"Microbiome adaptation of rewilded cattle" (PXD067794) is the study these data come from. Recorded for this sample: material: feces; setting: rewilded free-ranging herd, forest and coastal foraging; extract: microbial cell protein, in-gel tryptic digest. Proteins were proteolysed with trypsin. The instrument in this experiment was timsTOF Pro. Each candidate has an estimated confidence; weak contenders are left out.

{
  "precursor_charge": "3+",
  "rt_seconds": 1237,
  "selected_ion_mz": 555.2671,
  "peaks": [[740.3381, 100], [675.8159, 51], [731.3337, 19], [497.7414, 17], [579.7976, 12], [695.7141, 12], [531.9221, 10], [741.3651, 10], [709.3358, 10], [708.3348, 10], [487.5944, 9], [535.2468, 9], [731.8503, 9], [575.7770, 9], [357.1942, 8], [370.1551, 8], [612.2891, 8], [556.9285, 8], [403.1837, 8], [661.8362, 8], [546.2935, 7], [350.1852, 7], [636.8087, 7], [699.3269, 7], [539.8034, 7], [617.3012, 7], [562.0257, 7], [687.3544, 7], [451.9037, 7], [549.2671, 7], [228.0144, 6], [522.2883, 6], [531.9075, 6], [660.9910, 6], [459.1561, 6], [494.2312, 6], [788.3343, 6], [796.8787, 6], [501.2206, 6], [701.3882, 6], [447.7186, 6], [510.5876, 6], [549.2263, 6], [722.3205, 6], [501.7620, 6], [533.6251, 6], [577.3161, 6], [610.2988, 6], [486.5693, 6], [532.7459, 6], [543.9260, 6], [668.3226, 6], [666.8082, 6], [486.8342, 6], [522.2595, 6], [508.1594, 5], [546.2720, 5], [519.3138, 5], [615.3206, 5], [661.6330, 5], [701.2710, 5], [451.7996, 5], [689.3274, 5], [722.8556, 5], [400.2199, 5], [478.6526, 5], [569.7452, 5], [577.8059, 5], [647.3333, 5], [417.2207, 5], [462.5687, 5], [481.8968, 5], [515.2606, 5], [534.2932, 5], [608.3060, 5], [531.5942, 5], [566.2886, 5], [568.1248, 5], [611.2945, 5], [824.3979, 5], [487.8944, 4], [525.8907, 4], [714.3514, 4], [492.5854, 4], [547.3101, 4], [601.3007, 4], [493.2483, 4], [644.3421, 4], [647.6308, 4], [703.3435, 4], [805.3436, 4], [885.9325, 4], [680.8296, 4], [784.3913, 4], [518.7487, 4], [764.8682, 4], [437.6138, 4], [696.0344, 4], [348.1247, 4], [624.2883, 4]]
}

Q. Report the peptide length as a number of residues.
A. Its length is 14 residues.

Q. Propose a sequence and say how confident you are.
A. ALEEAM[+15.9949]EQ[+0.9840]KAELER
Estimated confidence: 95%
Other possibilities: none found

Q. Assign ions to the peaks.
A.
int. EAM[+15.9949]	348.1247
y3-NH3	400.2199
y8-H2O++	493.2483
y4	546.2935
p-H2O+++	549.2671
y9++	575.7770
y10++	611.2945
b11++	624.2883
y11-H2O++	666.8082
y11++	675.8159
b12++	680.8296
y12-CH4SO++	708.3348
y12-H2O++	731.3337
y12++	740.3381
y13++	796.8787

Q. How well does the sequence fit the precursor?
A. Calculated m/z 555.2663 implies an error of +1.4 ppm.

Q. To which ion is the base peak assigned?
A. Identity of m/z 740.3381: y12++ - the last 12 residues (EEAMEQKAELER), charge 2+.

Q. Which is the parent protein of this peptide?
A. Myosin-9 (MYH9, F1MQ37), residues 1484 to 1497; the same sequence is also encoded elsewhere (other genes: 1).